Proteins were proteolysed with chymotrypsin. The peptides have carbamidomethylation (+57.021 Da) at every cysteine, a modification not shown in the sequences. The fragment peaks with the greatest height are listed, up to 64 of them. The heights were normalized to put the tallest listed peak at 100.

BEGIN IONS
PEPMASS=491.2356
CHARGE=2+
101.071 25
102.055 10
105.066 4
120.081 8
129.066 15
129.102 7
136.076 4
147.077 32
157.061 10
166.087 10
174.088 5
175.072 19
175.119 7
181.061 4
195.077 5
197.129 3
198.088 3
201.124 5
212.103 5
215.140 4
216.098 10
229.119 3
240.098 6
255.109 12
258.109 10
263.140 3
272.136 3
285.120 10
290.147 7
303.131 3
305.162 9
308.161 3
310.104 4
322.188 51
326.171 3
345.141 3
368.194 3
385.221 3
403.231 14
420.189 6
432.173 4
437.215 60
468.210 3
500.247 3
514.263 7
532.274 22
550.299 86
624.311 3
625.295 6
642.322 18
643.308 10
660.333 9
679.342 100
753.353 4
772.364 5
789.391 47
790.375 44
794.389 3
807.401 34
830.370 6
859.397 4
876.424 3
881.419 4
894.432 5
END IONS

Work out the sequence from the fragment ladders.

The precursor's neutral mass is 980.457 Da, given m/z 491.2356 and charge 2+.

y fragments, read from the C-terminus, starting with one water and one proton (19.018):
y1 166.087: +147.069 = F
y2 322.188: +156.101 = R
y3 437.215: +115.027 = D
y4 550.299: +113.084 = L/I
y5 679.342: +129.043 = E
y6 807.401: +128.059 = Q
y7 894.432: +87.031 = S
Between the last y ion and the whole peptide (MH+): 87.03 = S

Reading from the N-terminal end, the b series starts at a proton (1.007):
b2 175.072: +174.065 = possibly S + S
b3 303.131: +128.059 = Q
b4 432.173: +129.042 = E

The matched peptide reads SSQEIDRF and has a calculated mass of 980.456 Da. The masses do not tell L from I, so that choice is not read from the ladders.

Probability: 99%
Peak identities: y1 (166.087); y2 (322.188); y3 (437.215); y4 (550.299); y5 (679.342); y6 (807.401); y7 (894.432); b2 (175.072); b3 (303.131); b4 (432.173); y2-17 (305.162); y3-17 (420.189); y6-18 (789.391); y6-17 (790.375); y7-18 (876.424); b2-18 (157.061); b3-18 (285.120); a2 (147.077); internal SQ-18 (198.088); internal ID-28 (201.124); internal SQ (216.098); internal ID (229.119); internal QE-18 (240.098); internal QE (258.109); internal DR (272.136); internal SQE (345.141); internal IDR (385.221); internal EIDR (514.263); immonium Q (101.071); immonium E (102.055); immonium F (120.081)